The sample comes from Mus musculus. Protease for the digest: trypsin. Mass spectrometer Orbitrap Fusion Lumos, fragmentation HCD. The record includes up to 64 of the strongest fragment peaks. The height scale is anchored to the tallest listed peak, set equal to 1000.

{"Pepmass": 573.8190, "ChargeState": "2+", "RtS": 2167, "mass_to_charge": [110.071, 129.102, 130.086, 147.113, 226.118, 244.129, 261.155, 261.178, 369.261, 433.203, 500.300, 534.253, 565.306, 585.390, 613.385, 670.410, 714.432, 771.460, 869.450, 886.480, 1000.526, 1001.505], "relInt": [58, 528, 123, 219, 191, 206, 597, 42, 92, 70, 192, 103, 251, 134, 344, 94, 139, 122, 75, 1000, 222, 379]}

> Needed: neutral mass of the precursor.
1145.623 Da, from (m/z − 1.00728) × 2.

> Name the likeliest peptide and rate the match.
RVIMITGDNK - almost certain, 99%

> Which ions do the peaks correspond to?
129.10 -> y1-H2O, 130.09 -> y1-NH3, 147.11 -> y1, 244.13 -> y2-NH3, 261.16 -> y2, 369.26 -> b3, 433.20 -> y4, 500.30 -> b4, 534.25 -> y5, 565.31 -> precursor-NH3 2+, 585.39 -> a5, 613.39 -> b5, 714.43 -> b6, 771.46 -> b7, 869.45 -> b8-NH3, 886.48 -> b8, 1000.53 -> b9

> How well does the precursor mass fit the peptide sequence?
Taking 573.8186 as the calculated m/z, the error equals +0.7 ppm.

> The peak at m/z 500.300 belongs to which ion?
mz=500.300; ion=b4; description=the first 4 residues (RVIM), charge 1+

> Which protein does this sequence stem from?
Sarcoplasmic/endoplasmic reticulum calcium ATPase 1 (Atp2a1, Q8R429), residues 620 to 629; it is shared, with other genes numbering 1.

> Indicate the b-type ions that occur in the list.
b3, b4, b5, b6, b7, b8 and b9.